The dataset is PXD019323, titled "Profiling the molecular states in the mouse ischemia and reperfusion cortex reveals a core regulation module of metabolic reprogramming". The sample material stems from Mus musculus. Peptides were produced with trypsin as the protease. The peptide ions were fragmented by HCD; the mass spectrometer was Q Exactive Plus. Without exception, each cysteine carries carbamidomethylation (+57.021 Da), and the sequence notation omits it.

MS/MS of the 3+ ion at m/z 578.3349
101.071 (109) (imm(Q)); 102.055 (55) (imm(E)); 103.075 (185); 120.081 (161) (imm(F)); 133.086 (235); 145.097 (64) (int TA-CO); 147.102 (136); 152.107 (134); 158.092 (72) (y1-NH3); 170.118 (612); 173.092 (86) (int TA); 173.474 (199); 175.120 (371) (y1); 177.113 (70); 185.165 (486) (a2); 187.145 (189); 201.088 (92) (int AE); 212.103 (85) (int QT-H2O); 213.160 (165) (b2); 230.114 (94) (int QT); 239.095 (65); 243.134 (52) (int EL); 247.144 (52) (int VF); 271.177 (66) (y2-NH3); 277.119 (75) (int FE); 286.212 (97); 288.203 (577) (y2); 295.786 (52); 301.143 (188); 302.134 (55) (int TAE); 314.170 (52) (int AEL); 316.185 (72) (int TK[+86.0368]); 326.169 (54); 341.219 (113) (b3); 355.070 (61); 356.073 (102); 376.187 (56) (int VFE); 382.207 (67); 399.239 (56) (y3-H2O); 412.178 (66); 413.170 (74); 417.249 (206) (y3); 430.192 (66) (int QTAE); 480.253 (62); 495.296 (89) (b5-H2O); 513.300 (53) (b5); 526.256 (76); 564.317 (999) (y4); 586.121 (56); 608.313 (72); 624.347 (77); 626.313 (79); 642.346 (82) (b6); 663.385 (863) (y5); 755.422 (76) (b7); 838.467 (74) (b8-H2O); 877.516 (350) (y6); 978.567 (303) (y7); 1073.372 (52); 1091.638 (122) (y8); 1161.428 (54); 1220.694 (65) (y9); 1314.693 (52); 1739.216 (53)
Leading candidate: LVQTAELTK[+86.0368]VFEIR [fairly high, 90%]
Modified residues: hydroxyisobutyrylation on K9 | Formula: C79H133N19O24 | Theoretical neutral mass: 1731.9771 Da | Mass error: +3.3 ppm | Share of listed intensity explained: 67% | Backbone bonds with an ion: 11 of 13 | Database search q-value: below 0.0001 | Measured neutral mass: 1731.983 Da | Stretches of unproven order: L1-V2, T4-A5